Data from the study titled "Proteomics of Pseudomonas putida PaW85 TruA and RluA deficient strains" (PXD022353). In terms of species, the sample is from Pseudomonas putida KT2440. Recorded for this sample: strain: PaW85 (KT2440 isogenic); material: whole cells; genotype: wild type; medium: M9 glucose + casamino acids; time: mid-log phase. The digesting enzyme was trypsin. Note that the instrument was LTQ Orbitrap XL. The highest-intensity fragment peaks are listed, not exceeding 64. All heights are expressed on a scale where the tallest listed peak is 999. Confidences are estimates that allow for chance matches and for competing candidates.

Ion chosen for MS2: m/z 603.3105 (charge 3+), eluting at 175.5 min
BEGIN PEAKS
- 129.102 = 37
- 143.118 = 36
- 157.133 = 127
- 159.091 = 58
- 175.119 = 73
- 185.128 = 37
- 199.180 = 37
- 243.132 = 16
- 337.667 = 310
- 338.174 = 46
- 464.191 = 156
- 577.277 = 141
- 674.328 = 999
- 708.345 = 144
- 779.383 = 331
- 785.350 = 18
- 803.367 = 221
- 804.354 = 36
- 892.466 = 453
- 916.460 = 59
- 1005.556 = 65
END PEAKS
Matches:
  ALAEHWALIEPLC[Carbamidomethyl]ER (prob. 75%)
  ALAEHWALLEPLC[Carbamidomethyl]ER (prob. 25%)
What each peak is for the leading candidate: 175.119 [y(1)], 464.191 [y(3)], 577.277 [y(4)], 674.328 [y(5)], 337.667 [y(5)(2+)], 803.367 [y(6)], 916.460 [y(7)], 185.128 [b(2)], 708.345 [b(6)], 779.383 [b(7)], 892.466 [b(8)], 1005.556 [b(9)], 785.350 [y(6)-18], 157.133 [a(2)], 243.132 [internal IE], 159.091 [immonium W]